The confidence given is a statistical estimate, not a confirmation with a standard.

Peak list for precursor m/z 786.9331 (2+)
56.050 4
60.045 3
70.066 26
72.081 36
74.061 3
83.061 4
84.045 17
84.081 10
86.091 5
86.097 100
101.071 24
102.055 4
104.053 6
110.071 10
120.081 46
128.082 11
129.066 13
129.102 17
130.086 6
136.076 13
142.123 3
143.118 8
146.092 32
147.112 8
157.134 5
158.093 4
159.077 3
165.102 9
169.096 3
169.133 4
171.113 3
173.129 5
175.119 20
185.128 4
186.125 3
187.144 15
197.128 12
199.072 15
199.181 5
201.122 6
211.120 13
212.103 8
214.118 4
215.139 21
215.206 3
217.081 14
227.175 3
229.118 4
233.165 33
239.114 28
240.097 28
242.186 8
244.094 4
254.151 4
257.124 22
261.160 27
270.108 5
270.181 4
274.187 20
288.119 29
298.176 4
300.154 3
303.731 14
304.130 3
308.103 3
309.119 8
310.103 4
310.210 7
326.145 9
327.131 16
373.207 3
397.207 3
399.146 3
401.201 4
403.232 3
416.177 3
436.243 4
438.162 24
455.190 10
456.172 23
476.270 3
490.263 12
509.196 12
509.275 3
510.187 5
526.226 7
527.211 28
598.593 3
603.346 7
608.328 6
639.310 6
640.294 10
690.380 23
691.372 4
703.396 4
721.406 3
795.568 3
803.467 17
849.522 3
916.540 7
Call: QQSEAIILSLSEVR
P(correct): 0.99
Next best: nothing close
Molecular formula: C67H117N19O24
Precursor error: -0.2 ppm
Matched intensity: 52%
Measured neutral mass: 1571.852 Da
Order not shown by the fragments: S3-I6
Matched peaks: {"60.045": "imm. S", "72.081": "imm. V", "84.045": "imm. E-H2O", "86.097": "imm. L/I", "101.071": "a_1", "102.055": "imm. E", "157.134": "AI-CO internal", "158.093": "y_1-NH3", "173.129": "LS-CO internal", "175.119": "y_1", "185.128": "AI internal", "199.072": "SE-H2O internal", "199.181": "II-CO internal", "201.122": "LS internal", "217.081": "SE internal", "227.175": "II internal", "229.118": "EV internal", "239.114": "b_2-H2O", "240.097": "b_2-NH3", "257.124": "b_2", "270.108": "SEA-H2O internal", "274.187": "y_2", "288.119": "SEA internal", "326.145": "b_3-H2O", "327.131": "b_3-NH3", "401.201": "SEAI internal", "403.232": "y_3", "416.177": "QSEA internal", "455.190": "b_4-H2O", "456.172": "b_4-NH3", "490.263": "y_4", "526.226": "b_5-H2O", "527.211": "b_5-NH3", "603.346": "y_5", "639.310": "b_6-H2O", "640.294": "b_6-NH3", "690.380": "y_6", "803.467": "y_7", "916.540": "y_8"}

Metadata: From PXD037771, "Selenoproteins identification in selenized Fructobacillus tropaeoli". Sample source (organism): Fructobacillus tropaeoli. Sample conditions: strain: CRL 2034; material: cell-free extract; medium: MRSf; time: 24 h growth; extract: size-exclusion chromatography selenium peak fraction, trypsin digest. Digested with trypsin. Acquisition details: instrument Q Exactive HF, fragmentation HCD.